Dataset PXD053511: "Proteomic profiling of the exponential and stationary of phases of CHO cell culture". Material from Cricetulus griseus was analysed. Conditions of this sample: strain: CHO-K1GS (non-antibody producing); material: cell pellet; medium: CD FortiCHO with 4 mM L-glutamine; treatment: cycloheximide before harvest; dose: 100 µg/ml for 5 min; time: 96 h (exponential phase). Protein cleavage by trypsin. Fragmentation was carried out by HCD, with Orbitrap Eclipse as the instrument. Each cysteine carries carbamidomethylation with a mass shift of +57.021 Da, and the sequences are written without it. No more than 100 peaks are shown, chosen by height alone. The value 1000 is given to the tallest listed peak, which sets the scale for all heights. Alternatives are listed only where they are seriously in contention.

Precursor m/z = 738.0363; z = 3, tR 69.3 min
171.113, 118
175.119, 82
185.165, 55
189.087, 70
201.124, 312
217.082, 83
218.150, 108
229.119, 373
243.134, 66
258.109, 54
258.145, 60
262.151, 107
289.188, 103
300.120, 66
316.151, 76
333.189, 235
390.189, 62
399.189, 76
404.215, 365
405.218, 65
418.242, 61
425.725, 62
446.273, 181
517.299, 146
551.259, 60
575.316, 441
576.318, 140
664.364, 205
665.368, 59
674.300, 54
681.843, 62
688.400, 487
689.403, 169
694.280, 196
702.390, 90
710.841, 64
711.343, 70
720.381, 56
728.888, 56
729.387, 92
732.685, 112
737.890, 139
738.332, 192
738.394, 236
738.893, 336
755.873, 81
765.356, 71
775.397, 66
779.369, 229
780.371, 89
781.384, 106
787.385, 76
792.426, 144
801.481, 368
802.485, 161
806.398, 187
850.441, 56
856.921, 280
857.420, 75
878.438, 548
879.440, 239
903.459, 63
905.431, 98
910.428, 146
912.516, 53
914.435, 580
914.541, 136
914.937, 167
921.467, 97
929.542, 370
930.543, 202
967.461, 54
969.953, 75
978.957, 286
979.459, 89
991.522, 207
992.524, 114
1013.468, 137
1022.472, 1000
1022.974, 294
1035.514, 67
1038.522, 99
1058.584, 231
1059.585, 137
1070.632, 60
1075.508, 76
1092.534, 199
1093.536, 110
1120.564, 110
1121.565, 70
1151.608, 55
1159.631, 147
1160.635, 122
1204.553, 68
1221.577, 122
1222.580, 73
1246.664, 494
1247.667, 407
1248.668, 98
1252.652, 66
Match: VKTMSDPIYGIEPSEFDKR
Confidence: 0.90
Modifications: none | Formula: C98H154N24O32S | Calculated mass: 2211.0882 Da | Mass error: -0.5 ppm | Share of listed intensity explained: 10% | Order taken from the database: V1-Y9, I11-E12, S14-F16, D17-K18
Fragment ions: y1 (175.12); y3 (418.24); y6 (781.38); y7 (878.44); y7 iso1 (879.44); b9 (1035.51); b10-NH3 (1075.51); b10 (1092.53); b10 iso1 (1093.54); y9 (1120.56); y9 iso1 (1121.57)
Another precursor seems to contribute: VESTEQLIEIASR, charge 2, m/z 737.89; its peaks: b2 (229.12); y2 (262.15); b3 (316.15); y3 (333.19); y4 (446.27); y5 (575.32); b6 (674.30); y6 (688.40); b7 (787.39); y7 (801.48); y8 (929.54); y9 (1058.58); y10 (1159.63); y11 (1246.66)